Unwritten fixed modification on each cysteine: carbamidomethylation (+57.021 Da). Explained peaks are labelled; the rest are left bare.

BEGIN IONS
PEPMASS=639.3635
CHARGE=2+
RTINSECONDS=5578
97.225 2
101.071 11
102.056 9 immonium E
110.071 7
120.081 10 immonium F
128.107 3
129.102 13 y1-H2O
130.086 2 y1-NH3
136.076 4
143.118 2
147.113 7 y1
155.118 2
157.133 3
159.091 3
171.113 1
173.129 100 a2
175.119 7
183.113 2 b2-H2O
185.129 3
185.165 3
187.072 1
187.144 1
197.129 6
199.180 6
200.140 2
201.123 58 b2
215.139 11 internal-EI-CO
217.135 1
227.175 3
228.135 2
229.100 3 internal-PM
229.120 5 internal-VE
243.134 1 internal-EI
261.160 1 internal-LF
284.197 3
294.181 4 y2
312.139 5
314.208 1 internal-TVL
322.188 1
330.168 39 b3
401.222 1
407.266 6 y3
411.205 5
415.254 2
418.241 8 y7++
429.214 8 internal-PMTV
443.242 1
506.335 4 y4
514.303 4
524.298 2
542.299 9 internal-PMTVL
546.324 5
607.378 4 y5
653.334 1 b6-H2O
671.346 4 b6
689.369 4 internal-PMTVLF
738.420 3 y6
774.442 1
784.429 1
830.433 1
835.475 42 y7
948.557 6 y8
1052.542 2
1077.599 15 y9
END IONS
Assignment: TVEIPMTVLFK
Chance of being right: 0.99
Close rivals: none in contention
Monoisotopic mass: 1276.7101 Da; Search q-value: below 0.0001; Precursor neutral mass: 1276.712 Da; Order not shown by the fragments: T1-V2

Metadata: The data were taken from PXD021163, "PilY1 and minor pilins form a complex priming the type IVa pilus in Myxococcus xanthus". Material from Myxococcus xanthus DK 1622 was analysed. Sample conditions: strain: DK1622 derivative. Protease: trypsin. Analysis was carried out on Q Exactive.